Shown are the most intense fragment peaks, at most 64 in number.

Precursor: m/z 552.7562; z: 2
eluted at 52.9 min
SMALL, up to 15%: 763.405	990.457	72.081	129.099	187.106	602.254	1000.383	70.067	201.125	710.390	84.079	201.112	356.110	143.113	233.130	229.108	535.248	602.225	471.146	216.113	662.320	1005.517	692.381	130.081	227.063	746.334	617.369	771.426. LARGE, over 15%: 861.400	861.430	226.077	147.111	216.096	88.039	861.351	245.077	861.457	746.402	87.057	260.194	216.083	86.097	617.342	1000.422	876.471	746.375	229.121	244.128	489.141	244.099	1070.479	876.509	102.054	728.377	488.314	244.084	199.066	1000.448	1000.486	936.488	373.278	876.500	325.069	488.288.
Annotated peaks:
  147.11 y1 +K
  260.19 y2 +I
  373.28 y3 +L
  488.31 y4 +D
  617.34 y5 +E
  746.40 y6 +E
  861.43 y7 +D
  990.46 y8 +E
  244.10 b2 +NE
  129.10 y1-H2O
  130.08 y1-NH3
  728.38 y6-H2O
  226.08 b2-H2O
  227.06 b2-NH3
  471.15 b4-NH3
  87.06 a1
  216.10 a2
  489.14 DEED internal
  84.08 imm K-NH3
  86.10 imm L/I
  88.04 imm D
  102.05 imm E
Peptide: NEDEEDLIK
Certainty: 99%
Molecular formula: C45H73N11O21
Monoisotopic mass: 1103.4982 Da
Precursor mass error: -0.4 ppm
Protein: ATPase AAA-2 domain protein (Lreu_0045, A5VHJ7)
Protein positions: 584-592
Neutral mass: 1103.498 Da
Stretches of unproven order: none

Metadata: Sample details: organism: Lactobacillus reuteri; strain: ATCC 23272; material: cell pellet; time: 60 h growth; medium: MRS broth, anaerobic. For digestion, trypsin was used. The instrument in this experiment was TripleTOF 5600.